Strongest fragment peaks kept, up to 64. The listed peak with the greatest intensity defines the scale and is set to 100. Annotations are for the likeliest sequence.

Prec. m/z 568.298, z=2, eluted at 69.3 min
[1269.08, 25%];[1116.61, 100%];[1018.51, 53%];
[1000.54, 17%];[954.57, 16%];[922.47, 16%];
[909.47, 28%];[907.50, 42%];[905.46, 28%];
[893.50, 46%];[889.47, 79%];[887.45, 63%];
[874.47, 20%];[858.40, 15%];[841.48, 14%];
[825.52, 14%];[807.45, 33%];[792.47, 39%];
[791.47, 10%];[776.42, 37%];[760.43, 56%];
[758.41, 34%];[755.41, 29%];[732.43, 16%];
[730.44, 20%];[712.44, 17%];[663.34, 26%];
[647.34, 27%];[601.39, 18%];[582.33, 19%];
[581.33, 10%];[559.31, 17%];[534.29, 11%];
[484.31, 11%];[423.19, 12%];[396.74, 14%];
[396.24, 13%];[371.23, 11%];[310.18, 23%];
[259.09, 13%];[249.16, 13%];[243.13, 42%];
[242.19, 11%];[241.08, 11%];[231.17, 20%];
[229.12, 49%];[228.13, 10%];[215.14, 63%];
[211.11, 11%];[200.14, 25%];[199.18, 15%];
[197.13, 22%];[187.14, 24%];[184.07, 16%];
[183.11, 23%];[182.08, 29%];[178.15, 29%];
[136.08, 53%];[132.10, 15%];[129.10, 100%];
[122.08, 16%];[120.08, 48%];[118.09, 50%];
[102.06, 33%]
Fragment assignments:
* 102.06 = immonium E
* 118.09 = y1
* 120.08 = immonium F
* 229.12 = y2-H2O
* 242.19 = b2
* 371.23 = b3
* 647.34 = b5
* 732.43 = a6
* 760.43 = b6
* 889.47 = b7
* 1018.51 = b8
Suggested sequence: KIEEFLEEV
Posterior probability: 0.99
Molecular formula: C52H82N10O18
Intensity explained: 24%
Bond coverage: 6 of 8
From protein: Chloride intracellular channel protein 4 (CLIC4, Q9Y696)
Protein positions: 90-98
Species: Homo sapiens
Order not shown by the fragments: K1-I2, E4-F5

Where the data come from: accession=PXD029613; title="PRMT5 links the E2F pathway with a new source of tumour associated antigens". The sample material stems from Homo sapiens. Digestion protocol: none (no protease). Source instrument: Orbitrap Fusion Lumos.